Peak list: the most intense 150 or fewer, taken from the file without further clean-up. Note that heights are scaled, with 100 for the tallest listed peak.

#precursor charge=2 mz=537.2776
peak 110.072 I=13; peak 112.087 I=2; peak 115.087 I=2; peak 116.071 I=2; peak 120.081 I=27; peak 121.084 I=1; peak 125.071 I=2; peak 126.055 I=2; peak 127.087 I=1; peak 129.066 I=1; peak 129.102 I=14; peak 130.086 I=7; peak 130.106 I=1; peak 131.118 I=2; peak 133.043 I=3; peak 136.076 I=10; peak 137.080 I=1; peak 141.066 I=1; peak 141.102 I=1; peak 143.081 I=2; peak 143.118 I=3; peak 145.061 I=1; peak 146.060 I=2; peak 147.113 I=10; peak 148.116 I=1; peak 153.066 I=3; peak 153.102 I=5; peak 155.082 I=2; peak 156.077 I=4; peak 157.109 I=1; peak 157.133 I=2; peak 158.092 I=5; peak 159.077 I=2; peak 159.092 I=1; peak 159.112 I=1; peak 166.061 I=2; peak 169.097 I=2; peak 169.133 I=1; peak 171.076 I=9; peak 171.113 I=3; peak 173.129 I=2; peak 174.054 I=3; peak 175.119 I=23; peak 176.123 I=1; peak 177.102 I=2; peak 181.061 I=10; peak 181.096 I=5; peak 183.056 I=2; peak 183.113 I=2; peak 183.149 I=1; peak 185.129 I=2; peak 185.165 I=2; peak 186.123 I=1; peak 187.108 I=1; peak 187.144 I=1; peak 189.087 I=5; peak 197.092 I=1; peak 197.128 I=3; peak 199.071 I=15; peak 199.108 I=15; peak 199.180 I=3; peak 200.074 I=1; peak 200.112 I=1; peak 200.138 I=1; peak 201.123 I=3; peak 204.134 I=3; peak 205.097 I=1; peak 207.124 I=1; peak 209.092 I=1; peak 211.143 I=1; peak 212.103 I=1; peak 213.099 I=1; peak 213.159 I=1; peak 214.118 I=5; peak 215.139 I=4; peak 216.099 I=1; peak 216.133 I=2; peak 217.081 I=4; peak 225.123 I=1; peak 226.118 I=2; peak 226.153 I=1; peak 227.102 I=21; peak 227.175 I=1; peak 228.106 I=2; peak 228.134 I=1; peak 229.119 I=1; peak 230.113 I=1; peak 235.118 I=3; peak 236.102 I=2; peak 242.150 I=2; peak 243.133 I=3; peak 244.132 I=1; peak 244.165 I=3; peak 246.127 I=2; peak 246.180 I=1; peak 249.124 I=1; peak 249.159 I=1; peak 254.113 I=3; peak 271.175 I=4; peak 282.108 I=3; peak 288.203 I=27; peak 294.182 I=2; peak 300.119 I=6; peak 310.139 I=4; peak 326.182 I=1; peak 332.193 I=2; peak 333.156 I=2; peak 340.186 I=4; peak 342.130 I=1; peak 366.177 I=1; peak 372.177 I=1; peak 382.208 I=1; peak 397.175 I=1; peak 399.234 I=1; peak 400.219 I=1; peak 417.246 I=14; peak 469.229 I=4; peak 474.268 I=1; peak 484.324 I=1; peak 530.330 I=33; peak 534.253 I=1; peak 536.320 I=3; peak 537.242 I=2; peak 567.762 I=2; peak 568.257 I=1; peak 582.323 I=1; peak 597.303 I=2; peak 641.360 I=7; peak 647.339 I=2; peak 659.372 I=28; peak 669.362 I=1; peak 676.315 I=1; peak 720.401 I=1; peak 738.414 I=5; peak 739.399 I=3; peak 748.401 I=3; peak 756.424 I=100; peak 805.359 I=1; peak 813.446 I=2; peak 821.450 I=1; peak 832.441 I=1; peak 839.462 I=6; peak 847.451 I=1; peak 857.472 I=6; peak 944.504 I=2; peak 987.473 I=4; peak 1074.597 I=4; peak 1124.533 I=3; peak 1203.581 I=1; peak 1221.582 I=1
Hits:
- ESTPEIELR (99%)
Modified residues: none; Theoretical neutral mass: 1072.5401 Da; Residues the ladder does not order: none
Fragment matches: 112.087 immonium R-17, 157.109 y1-18, 158.092 y1-17, 171.113 internal-TP-28, 175.119 y1, 176.123 y1 13C, 181.096 internal-TP-18, 189.087 a2, 199.071 b2-18, 199.108 internal-TP, 200.074 b2-18 13C, 200.112 internal-TP 13C, 209.092 internal-PE-18, 215.139 internal-EI-28, 217.081 b2, 225.123 internal-EI-18, 227.102 internal-PE, 228.106 internal-PE 13C, 243.133 internal-EI, 271.175 y2-17, 288.203 y2, 300.119 b3-18, 340.186 internal-PEI, 372.177 internal-EIE, 397.175 b4-18, 399.234 y3-18, 400.219 y3-17, 417.246 y3, 469.229 internal-PEIE, 530.330 y4, 641.360 y5-18, 659.372 y5, 738.414 y6-18, 739.399 y6-17, 756.424 y6, 839.462 y7-18, 857.472 y7, 944.504 y8

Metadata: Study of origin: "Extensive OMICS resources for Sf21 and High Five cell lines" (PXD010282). Organisms in this study: Spodoptera frugiperda and Trichoplusia ni. Conditions of this sample: strain: Sf21; material: cells; extract: tryptic peptides, high pH reversed-phase prefractionated; method: MaxQuant Andromeda peak list, HCD FTMS. Enzymatic digestion was performed using trypsin. The software merged each recognised isotope cluster into one peak at charge 1.